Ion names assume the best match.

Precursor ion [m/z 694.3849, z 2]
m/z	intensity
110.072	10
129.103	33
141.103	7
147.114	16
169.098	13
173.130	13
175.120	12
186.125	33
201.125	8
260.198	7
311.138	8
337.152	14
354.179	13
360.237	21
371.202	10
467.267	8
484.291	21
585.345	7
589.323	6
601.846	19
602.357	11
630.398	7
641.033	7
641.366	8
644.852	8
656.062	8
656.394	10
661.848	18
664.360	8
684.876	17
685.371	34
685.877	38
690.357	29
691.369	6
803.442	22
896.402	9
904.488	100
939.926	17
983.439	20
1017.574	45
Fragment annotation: 175.120 y1 +R | 360.237 y3 +KG | 690.357 y6 +TND | 803.442 y7 +I | 904.488 y8 +T | 1017.574 y9 +I | 601.846 y10²⁺ +K(cam) | 371.202 b3 +ANK(cam) | 484.291 b4 +I | 354.179 b3-NH3 | 467.267 b4-NH3 | 685.877 p-NH3²⁺ | 186.125 internal KG
Possible sequences:
- ANK(cam)ITITNDKGR | 80%
- (cam)-ANKITITNDKGR | 5%
Same sequence; the site is what is uncertain.
Precursor neutral mass: 1386.755 Da

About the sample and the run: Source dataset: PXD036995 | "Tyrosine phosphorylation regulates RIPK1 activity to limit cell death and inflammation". Sampled organism(s): Homo sapiens. The study asks how tyrosine phosphorylation of RIPK1 regulates TNF-induced cell death and inflammation. For the proteomics part, Flag-tagged human RIPK1 was overexpressed in HEK293T cells and immunoprecipitated to identify associated proteins, including candidate kinases, by LC-MS/MS of excised gel bands. The peptides come from proteins digested with trypsin. Mass spectrometer: Orbitrap Fusion. Fragmentation method: HCD.